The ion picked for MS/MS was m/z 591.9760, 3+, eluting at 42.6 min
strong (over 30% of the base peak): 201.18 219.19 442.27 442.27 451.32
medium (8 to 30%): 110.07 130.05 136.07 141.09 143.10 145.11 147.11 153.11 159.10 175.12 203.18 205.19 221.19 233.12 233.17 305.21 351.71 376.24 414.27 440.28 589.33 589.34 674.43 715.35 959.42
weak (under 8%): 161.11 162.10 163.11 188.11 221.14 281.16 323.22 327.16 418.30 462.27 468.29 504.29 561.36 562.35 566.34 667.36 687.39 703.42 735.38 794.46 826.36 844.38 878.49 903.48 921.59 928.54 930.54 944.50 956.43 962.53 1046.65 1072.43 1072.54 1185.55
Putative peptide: [iTRAQ8plex]-HFILDEC[Methylthio]DK[iTRAQ8plex] (prob. 0.99)
Mods: an iTRAQ 8-plex tag on the N-terminus, methylthio (MMTS) blocking on C7 and an iTRAQ 8-plex tag on K9
Elemental formula: C64[13C]14H124N18[15N]2O22S2
Theoretical neutral mass: 1772.9051 Da
Error: +0.6 ppm
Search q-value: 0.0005
Protein: Spliceosome RNA helicase DDX39B (DDX39B, Q13838)
Location: 192-200
Taxon: Homo sapiens
Precursor neutral mass: 1772.906 Da
Order not fixed by the main ion series: none
Fragment assignments: 110.07 is Imm-H, 305.21 is cleaved tag, 351.71 is b3²⁺, 414.27 is a1, 442.27 is b1, 451.32 is y1, 561.36 is a2, 566.34 is y2, 589.34 is b2, 674.43 is a3, 715.35 is y3, 844.38 is y4, 930.54 is b5, 959.42 is y5

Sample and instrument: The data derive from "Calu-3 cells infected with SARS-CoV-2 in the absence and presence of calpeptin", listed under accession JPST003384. Derived from Homo sapiens. Proteins were cut into peptides with trypsin. The data come from TripleTOF 5600.